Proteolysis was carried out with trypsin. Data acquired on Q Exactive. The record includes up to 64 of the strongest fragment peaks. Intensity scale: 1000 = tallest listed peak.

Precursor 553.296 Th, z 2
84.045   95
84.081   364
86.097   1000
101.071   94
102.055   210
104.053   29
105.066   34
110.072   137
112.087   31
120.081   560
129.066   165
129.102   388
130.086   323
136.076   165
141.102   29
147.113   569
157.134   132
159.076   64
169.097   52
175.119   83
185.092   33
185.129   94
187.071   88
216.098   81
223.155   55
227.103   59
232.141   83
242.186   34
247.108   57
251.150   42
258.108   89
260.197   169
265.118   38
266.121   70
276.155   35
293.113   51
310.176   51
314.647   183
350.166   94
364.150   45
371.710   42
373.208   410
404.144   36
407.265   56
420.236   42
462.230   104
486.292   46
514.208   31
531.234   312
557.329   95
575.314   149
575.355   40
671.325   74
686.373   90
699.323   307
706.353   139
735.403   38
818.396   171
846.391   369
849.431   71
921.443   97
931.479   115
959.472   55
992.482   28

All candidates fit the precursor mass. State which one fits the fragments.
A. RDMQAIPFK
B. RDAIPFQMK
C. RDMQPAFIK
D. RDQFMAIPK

RDMQPAFIK, choice C.

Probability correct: 99%
Annotated peaks: 147.113 is y1, 260.197 is y2, 407.265 is y3, 575.355 is y5, 531.234 is b4, 266.121 is b4++, 314.647 is b5++, 699.323 is b6, 350.166 is b6++, 846.391 is b7, 959.472 is b8, 129.102 is y1-H2O, 130.086 is y1-NH3, 242.186 is y2-H2O, 514.208 is b4-NH3, 671.325 is a6, 818.396 is a7, 931.479 is a8, 141.102 is internal-PA-CO, 169.097 is internal-PA, 84.045 is imm. Q-NH3, 84.081 is imm. K-NH3, 86.097 is imm. L/I, 101.071 is imm. Q, 104.053 is imm. M, 112.087 is imm. R-NH3, 120.081 is imm. F
Probably mixed in: AGEYEALPEK, 2+, precursor 553.77. Ions: 129.066 is b2, 258.108 is b3, 276.155 is y2, 373.208 is y3, 486.292 is y4, 557.329 is y5, 686.373 is y6, 849.431 is y7